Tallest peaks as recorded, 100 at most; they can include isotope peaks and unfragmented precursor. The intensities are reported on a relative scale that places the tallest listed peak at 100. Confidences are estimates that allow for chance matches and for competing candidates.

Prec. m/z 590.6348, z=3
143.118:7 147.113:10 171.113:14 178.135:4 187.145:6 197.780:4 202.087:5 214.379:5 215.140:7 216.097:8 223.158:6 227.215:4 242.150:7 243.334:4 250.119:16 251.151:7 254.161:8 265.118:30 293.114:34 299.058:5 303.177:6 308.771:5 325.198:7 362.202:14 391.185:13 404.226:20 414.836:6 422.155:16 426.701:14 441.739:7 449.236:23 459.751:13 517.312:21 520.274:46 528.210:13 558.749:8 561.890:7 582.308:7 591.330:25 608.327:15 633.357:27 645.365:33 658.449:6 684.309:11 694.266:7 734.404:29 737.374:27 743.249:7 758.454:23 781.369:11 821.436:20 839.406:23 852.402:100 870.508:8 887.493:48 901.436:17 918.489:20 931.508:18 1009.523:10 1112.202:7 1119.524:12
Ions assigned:
m/z 147.113: y1
m/z 362.202: y3
m/z 449.236: y4
m/z 520.274: y5
m/z 633.357: y6
m/z 734.404: y7
m/z 821.436: y8
m/z 918.489: y9
m/z 459.751: y9^2
m/z 325.198: b3
m/z 608.327: b5
m/z 737.374: b6
m/z 852.402: b7
m/z 426.701: b7^2
m/z 1119.524: b10-18
m/z 187.145: TL-28 internal
m/z 215.140: TL internal
m/z 216.097: SQ internal
m/z 254.161: PR internal
m/z 528.210: PWED internal
Call: APRPWEDPSTLASSQK, probability 99%
Formula: C77H120N22O26
Calculated monoisotopic mass: 1768.8744 Da
Share of listed intensity explained: 45%
Bond coverage: 11 of 15
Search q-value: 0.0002
Protein: (thale cress) hypothetical protein (At3g52220, A0A384L4L6)
Organism: Arabidopsis thaliana
Looks chimeric with: YEELQITAGR (2+, m/z 590.31): b2 293.114, y3 303.177, y4 404.226, b3 422.155, y5 517.312, y6 645.365, y7 758.454, y8 887.493

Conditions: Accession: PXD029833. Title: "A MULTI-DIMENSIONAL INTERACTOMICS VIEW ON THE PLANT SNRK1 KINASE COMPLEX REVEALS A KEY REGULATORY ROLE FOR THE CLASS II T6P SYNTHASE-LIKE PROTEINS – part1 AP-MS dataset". The specimen is from Arabidopsis thaliana. Protease used: trypsin.